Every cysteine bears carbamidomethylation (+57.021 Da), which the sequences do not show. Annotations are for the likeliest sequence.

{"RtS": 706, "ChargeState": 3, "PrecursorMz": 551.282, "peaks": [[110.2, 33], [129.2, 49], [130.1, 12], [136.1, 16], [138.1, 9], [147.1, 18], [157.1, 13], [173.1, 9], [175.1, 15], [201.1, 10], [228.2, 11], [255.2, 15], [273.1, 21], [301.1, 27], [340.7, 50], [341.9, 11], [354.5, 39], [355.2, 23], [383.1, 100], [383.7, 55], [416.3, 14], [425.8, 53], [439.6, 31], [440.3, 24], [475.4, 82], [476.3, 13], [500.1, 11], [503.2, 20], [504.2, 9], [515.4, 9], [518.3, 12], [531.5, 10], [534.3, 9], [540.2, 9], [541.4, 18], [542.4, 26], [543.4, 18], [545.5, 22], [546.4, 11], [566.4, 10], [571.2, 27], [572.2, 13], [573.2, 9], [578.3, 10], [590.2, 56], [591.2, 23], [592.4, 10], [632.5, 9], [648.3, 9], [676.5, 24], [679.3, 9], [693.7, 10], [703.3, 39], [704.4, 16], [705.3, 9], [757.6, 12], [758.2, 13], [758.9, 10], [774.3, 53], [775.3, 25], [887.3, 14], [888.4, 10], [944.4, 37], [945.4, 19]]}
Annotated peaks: b7^2 = 383.1; b9^2 = 475.4; y6 = 590.2; y8 = 774.3; b6^2 = 354.5; y7 = 703.3; y10 = 944.4; immonium H = 110.2; b8^2 = 439.6; b2 = 301.1; b5 = 571.2; y8 iso1 = 775.3; y14^2 = 676.5; y6 iso1 = 591.2; precursor-18^3 = 545.5; a2 = 273.1; y5 = 503.2; y10 iso1 = 945.4; y11^2 = 541.4; y7 iso1 = 704.4; immonium Y = 136.1; y1 = 175.1; y4 = 416.3; y1-18 = 157.1; b4 = 500.1; b11-18^2 = 566.4; y5 iso1 = 504.2
Candidate sequences:
- HYAQAHGIAISSGSPR, probability 99%
Molecular formula: C71H110N24O22 | Cleavages seen: 11 of 15 | Source protein: Metastasis-associated protein MTA3 (MTA1-like, A0A0B4KG70) | Position in protein: 572-587 | Residues whose order the peaks leave open: H1-Y2, A3-Q4, G13-P15

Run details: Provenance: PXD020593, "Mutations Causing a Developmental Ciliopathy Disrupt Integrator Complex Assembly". The study's record names Drosophila melanogaster and Homo sapiens. The protein sample was treated with trypsin for digestion. The measurements were made on Orbitrap Fusion. Fragment tolerance: 0.5 m/z.